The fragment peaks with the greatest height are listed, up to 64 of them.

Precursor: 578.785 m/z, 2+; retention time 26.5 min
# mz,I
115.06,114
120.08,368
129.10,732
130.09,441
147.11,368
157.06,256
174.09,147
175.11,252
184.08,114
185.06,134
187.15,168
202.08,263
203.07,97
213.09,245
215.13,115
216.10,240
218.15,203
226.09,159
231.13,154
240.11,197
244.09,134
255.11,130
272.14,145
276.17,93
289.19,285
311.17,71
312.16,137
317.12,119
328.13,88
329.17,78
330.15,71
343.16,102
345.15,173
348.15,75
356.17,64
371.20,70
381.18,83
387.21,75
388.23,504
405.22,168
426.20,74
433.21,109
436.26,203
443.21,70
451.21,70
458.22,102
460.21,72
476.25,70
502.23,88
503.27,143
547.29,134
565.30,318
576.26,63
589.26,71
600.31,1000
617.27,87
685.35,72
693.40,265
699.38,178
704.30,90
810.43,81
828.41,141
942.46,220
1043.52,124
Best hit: NSDFKEFAAK
How sure: 99%
Mods: none; Formula: C52H77N13O17; Monoisotopic mass: 1155.5560 Da; Bond coverage: 8 of 9; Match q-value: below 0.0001; Protein match: Elongation factor Ts (tsf, Q8NP02); Protein positions: 82-91; Measured neutral mass: 1155.555 Da
Explained peaks: 129.10 is y_1-H2O; 130.09 is y_1-NH3; 147.11 is y_1; 120.08 is imm F; 565.30 is y_5; 289.19 is y_3; 693.40 is y_6; 202.08 is b_2; 436.26 is y_4; 218.15 is y_2; 405.22 is internal FKE; 174.09 is a_2; 185.06 is b_2-NH3; 547.29 is y_5-H2O; 317.12 is b_3; 704.30 is b_6-NH3; 387.21 is internal FKE-H2O
Another precursor seems to contribute: ITNEVPDVNR, 2+, precursor 578.80. Ions: 600.31 is y_5; 699.38 is y_6; 942.46 is y_8; 1043.52 is y_9

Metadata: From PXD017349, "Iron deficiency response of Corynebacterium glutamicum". Source organism: Corynebacterium glutamicum ATCC 13032. Conditions of this sample: strain: ATCC 13032; genotype: wild type; material: cells; medium: glucose minimal medium; time: late exponential phase; treatment: regular iron; dose: 36 µM iron. Proteolysis: trypsin. The mass spectrometer used for acquisition was TripleTOF 6600.